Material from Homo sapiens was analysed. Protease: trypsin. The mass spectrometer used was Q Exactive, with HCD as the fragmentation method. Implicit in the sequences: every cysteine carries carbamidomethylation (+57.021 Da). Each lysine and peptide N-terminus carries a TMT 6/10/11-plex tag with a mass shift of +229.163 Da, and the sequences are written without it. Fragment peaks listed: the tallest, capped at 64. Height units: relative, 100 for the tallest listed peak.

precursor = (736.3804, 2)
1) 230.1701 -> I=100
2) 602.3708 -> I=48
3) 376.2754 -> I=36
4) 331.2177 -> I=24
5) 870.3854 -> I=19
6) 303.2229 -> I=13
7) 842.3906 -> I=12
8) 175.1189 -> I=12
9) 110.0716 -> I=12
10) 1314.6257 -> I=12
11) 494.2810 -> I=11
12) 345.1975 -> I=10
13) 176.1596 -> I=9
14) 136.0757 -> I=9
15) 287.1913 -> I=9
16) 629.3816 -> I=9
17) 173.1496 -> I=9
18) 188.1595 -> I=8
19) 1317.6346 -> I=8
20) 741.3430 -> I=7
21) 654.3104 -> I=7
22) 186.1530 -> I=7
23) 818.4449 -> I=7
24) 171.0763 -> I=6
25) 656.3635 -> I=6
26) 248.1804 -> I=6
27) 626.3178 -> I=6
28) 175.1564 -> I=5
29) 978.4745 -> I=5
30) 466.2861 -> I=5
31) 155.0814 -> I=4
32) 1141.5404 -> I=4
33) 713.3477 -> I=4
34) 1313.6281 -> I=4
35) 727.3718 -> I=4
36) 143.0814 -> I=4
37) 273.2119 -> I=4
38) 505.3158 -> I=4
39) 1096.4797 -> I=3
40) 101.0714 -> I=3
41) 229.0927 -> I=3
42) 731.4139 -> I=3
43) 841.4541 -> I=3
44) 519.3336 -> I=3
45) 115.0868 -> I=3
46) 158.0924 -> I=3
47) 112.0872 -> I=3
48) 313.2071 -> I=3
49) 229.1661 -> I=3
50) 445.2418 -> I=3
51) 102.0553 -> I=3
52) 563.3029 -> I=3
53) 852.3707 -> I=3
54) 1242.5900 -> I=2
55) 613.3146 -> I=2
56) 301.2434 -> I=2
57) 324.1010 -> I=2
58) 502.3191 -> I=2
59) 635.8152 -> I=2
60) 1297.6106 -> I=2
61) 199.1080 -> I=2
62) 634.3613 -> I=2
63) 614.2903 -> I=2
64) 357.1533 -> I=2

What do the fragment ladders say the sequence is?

The neutral mass of the precursor (m/z 736.3804, 2+) is 1470.746 Da.

The y ladder begins at 19.018 (water plus a proton) and is read from the C-terminus:
y1 376.2754: +357.2576 = K(+229.16)
y2 505.3158: +129.0404 = E
y3 602.3708: +97.0550 = P
y4 731.4139: +129.0431 = E
y5 818.4449: +87.0310 = S
y6 978.4745: +160.0296 = C(+57.02)
y7 1141.5404: +163.0659 = Y
Mass difference, last y ion to MH+: 330.21 = T with the terminal +229.16

In the b series, reading runs from the N-terminus and begins at a proton (1.007):
b1 331.2177: +330.2104 = T with the terminal +229.16
b2 494.2810: +163.0633 = Y
b3 654.3104: +160.0294 = C(+57.02)
b4 741.3430: +87.0326 = S
b5 870.3854: +129.0424 = E
b7 1096.4797: +226.0943 = maybe E + P; order not shown
From the last b ion up to MH+ less water: 357.26 = K(+229.16)

This spectrum was matched to TYCSEPEK, which has a computed mass of 1470.743 Da.

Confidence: almost certain, 99%
Peak annotations: 102.0553 -> immonium E, 136.0757 -> immonium Y, 230.1701 -> tag ion, 303.2229 -> a1, 324.1010 -> internal YC, 331.2177 -> b1, 376.2754 -> y1, 466.2861 -> a2, 494.2810 -> b2, 505.3158 -> y2, 602.3708 -> y3, 626.3178 -> a3, 654.3104 -> b3, 713.3477 -> a4, 727.3718 -> p-H2O^2+, 731.4139 -> y4, 741.3430 -> b4, 818.4449 -> y5, 842.3906 -> a5, 852.3707 -> b5-H2O, 870.3854 -> b5, 978.4745 -> y6, 1096.4797 -> b7, 1141.5404 -> y7